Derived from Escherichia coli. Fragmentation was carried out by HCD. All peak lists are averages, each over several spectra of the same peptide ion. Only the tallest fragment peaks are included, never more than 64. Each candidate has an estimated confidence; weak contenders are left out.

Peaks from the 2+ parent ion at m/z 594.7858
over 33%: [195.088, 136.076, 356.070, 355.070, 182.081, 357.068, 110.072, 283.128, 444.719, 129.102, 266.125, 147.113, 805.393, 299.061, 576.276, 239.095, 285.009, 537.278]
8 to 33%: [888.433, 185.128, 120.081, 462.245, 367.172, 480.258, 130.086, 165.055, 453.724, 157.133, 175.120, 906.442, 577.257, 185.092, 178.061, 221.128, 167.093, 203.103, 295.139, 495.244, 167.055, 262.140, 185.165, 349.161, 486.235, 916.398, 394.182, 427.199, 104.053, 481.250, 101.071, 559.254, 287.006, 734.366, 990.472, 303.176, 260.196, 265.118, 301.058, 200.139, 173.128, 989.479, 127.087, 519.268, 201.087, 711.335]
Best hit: GHATLGGPNTTY 99%
PTMs: none
Elemental formula: C51H77N15O18
Cleavages seen: 8 of 11
From protein: Peptidase E (pepE, P0A7C6)
Location: 201-212
Taxon: Escherichia coli
Fragment annotation:
| m/z | ion |
|---|---|
| 182.081 | y1 |
| 283.128 | y2 |
| 195.088 | b2 |
| 266.125 | b3 |
| 367.172 | b4 |
| 480.258 | b5 |
| 537.278 | b6 |
| 805.393 | b9 |
| 906.442 | b10 |
| 453.724 | b10++ |
| 265.118 | y2-H2O |
| 577.257 | y5-H2O |
| 349.161 | b4-H2O |
| 462.245 | b5-H2O |
| 519.268 | b6-H2O |
| 888.433 | b10-H2O |
| 444.719 | b10-H2O++ |
| 989.479 | b11-H2O |
| 990.472 | b11-NH3 |
| 495.244 | b11-H2O++ |
| 167.093 | a2 |
| 185.092 | internal TT-H2O |
| 203.103 | internal TT |
| 110.072 | imm(H) |
| 136.076 | imm(Y) |